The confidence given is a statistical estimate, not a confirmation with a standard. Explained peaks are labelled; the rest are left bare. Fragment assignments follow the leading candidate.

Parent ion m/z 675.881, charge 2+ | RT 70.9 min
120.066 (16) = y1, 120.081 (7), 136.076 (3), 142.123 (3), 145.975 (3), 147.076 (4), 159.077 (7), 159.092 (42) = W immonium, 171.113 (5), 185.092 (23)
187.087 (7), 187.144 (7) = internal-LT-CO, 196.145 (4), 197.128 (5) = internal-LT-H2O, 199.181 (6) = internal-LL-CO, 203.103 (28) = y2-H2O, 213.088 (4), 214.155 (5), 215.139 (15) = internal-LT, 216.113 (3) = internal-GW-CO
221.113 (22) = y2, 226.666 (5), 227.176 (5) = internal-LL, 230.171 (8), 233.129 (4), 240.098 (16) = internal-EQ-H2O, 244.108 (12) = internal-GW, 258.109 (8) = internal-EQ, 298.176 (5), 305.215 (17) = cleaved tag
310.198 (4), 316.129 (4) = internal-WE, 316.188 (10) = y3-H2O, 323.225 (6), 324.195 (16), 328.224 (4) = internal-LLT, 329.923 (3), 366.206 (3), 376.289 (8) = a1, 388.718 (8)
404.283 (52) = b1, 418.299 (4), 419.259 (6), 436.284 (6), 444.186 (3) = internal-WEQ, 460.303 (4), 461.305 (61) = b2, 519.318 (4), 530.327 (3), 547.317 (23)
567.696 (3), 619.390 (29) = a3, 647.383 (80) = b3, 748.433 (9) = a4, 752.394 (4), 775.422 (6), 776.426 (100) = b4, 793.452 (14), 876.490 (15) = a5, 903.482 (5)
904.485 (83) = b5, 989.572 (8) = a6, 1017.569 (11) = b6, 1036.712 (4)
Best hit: [TMTpro]-VGWEQLLTT, very high, 99%
Modifications: a TMTpro tag on the N-terminus
Calculated mass: 1349.7516 Da
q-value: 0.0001
Precursor neutral mass: 1349.747 Da

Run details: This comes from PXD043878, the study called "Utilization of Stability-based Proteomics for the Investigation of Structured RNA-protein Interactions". The sample is from Homo sapiens. Sample details: strain: LNCaP; material: nuclear lysate. Digestion was done with trypsin. Setup: Orbitrap Exploris 480, HCD.